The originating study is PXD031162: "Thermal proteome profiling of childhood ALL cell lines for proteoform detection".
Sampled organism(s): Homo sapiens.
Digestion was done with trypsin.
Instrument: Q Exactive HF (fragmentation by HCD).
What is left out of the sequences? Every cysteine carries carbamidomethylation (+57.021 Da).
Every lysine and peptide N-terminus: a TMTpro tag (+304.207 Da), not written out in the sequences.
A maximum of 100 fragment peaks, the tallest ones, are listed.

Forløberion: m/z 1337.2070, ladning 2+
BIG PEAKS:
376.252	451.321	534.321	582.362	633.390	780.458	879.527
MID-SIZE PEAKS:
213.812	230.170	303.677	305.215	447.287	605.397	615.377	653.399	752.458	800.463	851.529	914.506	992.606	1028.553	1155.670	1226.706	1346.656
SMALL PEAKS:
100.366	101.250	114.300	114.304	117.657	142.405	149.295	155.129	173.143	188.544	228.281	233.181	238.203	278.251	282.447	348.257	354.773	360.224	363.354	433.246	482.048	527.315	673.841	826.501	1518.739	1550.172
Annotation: y1 451.321, y2 582.362, y3 653.399, y4 800.463, y5 914.506, y6 1028.553, y9 1346.656, y11 1518.739, b1 376.252, b2 447.287, b3 534.321, b4 633.390, b5 780.458, b6 879.527, b7 992.606, b8 1155.670, b9 1226.706, b4-H2O 615.377, a1 348.257, a4 605.397, a5 752.458, a6 851.529, int. SVFV 433.246, tag ion 305.215
First choice: AASVFVLYATSCANNFAMK (99%)
Elemental formula: C108[13C]14H191N25[15N]4O33S2
Theoretical neutral mass: 2672.3952 Da
Mass error: +1.6 ppm
Bond coverage: 16 of 18
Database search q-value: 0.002
Taxon: Homo sapiens
Observed mass: 2672.399 Da